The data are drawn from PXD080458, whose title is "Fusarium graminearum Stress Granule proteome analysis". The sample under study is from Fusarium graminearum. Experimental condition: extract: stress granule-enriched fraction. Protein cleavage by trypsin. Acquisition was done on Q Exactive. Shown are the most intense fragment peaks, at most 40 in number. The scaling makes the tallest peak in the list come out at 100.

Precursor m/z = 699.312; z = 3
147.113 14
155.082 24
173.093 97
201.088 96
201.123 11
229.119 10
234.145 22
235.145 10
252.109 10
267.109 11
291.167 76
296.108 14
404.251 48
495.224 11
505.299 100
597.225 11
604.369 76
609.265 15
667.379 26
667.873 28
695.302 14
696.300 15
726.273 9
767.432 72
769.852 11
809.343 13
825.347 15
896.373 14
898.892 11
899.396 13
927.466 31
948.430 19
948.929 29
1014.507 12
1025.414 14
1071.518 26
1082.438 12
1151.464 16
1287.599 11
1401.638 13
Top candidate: AEVEEHNSEGSC[Carbamidomethyl]YVTIGSK (confident, 99%)
Modified residues: carbamidomethylation on C12
Chemical formula: C86H134N24O35S
Bonds covered: 16 of 18
Precursor neutral mass: 2094.914 Da
Fragment ions: 505.30 y5, 173.09 a2, 201.09 b2, 604.37 y6, 291.17 y3, 767.43 y7, 404.25 y4, 927.47 y8, 948.93 y17^2 isotope, 1071.52 y10, 234.15 y2, 948.43 y17^2, 1151.46 b11-H2O, 147.11 y1, 896.37 b8, 695.30 b6, 1025.41 b9, 899.40 y16^2 isotope, 809.34 b7, 1401.64 y13, 1082.44 b10, 769.85 y14^2, 495.22 internal-VEEH, 201.12 internal-VT, 1287.60 y12, 898.89 y16^2, 267.11 internal-EH, 229.12 internal-EV, 252.11 internal-HN